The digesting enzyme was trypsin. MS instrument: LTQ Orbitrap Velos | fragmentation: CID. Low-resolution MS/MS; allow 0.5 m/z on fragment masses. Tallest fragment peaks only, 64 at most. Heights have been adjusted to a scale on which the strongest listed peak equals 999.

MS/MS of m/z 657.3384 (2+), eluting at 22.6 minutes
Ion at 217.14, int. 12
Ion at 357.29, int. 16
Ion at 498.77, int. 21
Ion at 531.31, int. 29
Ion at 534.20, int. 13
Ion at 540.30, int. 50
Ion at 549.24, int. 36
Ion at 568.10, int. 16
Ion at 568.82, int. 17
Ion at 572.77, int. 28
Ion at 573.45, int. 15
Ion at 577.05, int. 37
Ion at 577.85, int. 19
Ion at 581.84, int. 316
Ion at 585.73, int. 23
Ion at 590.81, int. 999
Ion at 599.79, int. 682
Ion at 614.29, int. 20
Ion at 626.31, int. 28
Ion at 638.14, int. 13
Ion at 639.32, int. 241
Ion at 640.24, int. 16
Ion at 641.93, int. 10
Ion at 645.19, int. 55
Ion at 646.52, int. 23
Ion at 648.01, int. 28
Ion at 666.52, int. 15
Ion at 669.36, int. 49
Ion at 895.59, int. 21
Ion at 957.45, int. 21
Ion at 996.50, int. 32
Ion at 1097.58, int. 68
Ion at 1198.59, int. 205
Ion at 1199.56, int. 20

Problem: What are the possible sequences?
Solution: SIRPTNPETTTP (0.99)

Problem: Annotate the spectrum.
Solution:
- 590.81: b11-H2O++
- 599.79: b11++
- 1198.59: b11+
- 1097.58: b10+
- 645.19: y6+
- 669.36: b6+
- 996.50: b9+
- 531.31: y5-NH3+
- 895.59: b8+
- 498.77: b9++
- 957.45: y9+
- 1199.56: b11+ isotope
- 614.29: y11++
- 357.29: b3+
- 217.14: y2+

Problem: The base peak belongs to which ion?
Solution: The ion b11-H2O++ accounts for m/z 590.81: the first 11 residues (SIRPTNPETTT), charge 2+ after loss of water.

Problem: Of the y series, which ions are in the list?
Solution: y2, y6, y9 and y11.